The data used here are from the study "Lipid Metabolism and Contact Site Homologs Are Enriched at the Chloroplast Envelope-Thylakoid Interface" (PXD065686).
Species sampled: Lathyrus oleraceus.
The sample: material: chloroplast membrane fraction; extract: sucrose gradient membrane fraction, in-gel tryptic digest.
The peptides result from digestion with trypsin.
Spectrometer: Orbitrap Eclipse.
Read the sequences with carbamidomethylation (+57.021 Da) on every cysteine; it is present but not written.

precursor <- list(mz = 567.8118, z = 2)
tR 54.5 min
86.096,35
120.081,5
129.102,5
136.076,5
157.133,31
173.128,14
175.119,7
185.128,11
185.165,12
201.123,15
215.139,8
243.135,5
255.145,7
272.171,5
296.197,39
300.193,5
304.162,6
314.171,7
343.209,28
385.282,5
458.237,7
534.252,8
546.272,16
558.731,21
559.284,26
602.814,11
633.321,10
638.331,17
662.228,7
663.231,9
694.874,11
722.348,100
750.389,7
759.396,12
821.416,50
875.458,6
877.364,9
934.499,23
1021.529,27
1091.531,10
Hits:
  ISLVYTDAPR (99%)
Elemental formula: C51H83N13O16
Calculated monoisotopic mass: 1133.6081 Da
Bond coverage: 9 of 9
From protein: Protein NDH-DEPENDENT CYCLIC ELECTRON FLOW 5 (KIW84_012380, A0A9D5GW80)
Protein positions: 310-319
Taxon: Pisum sativum
Neutral mass: 1133.609 Da
Residues whose order the peaks leave open: none
Peak assignments: 722.348 = y6, 821.416 = y7, 296.197 = b3-H2O, 86.096 = L/I immonium, 343.209 = y3, 1021.529 = y9, 559.284 = y5, 934.499 = y8, 201.123 = b2, 173.128 = a2, 458.237 = y4, 175.119 = y1, 255.145 = y2-NH3, 136.076 = Y immonium, 300.193 = int SLV, 272.171 = y2
Likely also present: ALELAISENKVTEER (3+, m/z 567.97): 185.128 = b2, 304.162 = y2, 314.171 = b3, 534.252 = y4, 633.321 = y5, 875.458 = y7, 1091.531 = y9